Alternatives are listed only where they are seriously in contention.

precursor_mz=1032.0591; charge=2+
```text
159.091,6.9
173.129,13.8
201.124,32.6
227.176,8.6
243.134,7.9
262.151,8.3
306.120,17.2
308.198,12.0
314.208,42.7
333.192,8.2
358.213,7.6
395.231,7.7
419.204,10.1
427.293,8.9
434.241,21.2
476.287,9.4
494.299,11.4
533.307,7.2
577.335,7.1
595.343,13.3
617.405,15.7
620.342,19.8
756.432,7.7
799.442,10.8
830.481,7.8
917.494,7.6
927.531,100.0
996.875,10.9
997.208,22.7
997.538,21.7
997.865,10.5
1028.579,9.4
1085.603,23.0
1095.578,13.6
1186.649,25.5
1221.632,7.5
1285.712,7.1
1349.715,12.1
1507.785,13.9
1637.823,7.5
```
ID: SLILEGTYTGTPPISVTWK (high, 99%)
Modifications: none | Monoisotopic mass: 2062.0987 Da | Precursor error: +2.4 ppm | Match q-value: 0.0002 | Observed mass: 2062.104 Da | Stretches of unproven order: S1-L2, G6-T7, P13-I14, W18-K19
Assigned peaks: 159.091 is imm(W), 173.129 is a2+, 201.124 is b2+, 227.176 is internal LI, 243.134 is internal LE, 308.198 is internal PPI, 314.208 is b3+, 333.192 is y2+, 395.231 is internal PPIS, 427.293 is b4+, 434.241 is y3+, 494.299 is internal PPISV, 533.307 is y4+, 595.343 is b6-H2O+, 620.342 is y5+, 830.481 is y7+, 927.531 is y8+, 1028.579 is y9+, 1085.603 is y10+, 1186.649 is y11+, 1349.715 is y12+, 1507.785 is y14+

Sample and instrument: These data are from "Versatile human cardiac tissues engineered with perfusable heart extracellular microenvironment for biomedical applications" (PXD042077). Organism(s): Sus scrofa domesticus. Decellularized porcine heart extracellular matrix (HEM) hydrogel, used as a scaffold for engineered human cardiac tissues, was profiled by bottom-up proteomics. The design tests reproducibility across production batches from one donor (A#1–A#3) and across different donor hearts (A, B, C). Recorded for this sample: material: decellularized heart extracellular matrix hydrogel. Protease used: trypsin. Instrument and fragmentation method: Q Exactive HF, HCD.